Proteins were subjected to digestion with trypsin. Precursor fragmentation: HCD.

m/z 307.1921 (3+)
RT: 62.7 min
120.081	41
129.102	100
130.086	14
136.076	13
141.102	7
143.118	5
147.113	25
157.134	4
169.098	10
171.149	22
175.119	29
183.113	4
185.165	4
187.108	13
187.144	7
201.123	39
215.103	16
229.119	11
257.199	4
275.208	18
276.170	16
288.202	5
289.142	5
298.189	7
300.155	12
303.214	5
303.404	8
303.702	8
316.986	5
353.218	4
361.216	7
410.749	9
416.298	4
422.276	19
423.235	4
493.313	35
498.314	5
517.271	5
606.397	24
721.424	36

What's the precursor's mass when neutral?
The value is 918.554 Da, the product of (m/z − 1.00728) and 3.

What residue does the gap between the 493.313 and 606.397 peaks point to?
The observed gap, 113.084, agrees with the residue mass of leucine or isoleucine (L/I), 113.084.

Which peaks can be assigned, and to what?
120.081 = imm(F); 129.102 = y1-H2O; 130.086 = y1-NH3; 147.113 = y1; 171.149 = a2; 187.108 = internal-VD-CO; 201.123 = internal-DL-CO; 215.103 = internal-VD; 229.119 = internal-DL; 257.199 = y2-H2O; 275.208 = y2; 276.170 = internal-FK; 300.155 = internal-DLA; 303.702 = y5++; 361.216 = y6++; 410.749 = y7++; 422.276 = y3; 493.313 = y4; 606.397 = y5; 721.424 = y6

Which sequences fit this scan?
VVDLAFKK
ID confidence: confident, 99%

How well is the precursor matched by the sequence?
Referenced to the computed m/z of 307.1919, the error is +0.7 ppm.

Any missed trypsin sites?
Missed after K7; count 1.

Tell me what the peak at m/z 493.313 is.
m/z 493.313 is assigned as y4, that is, the last 4 residues (AFKK), charge 1+.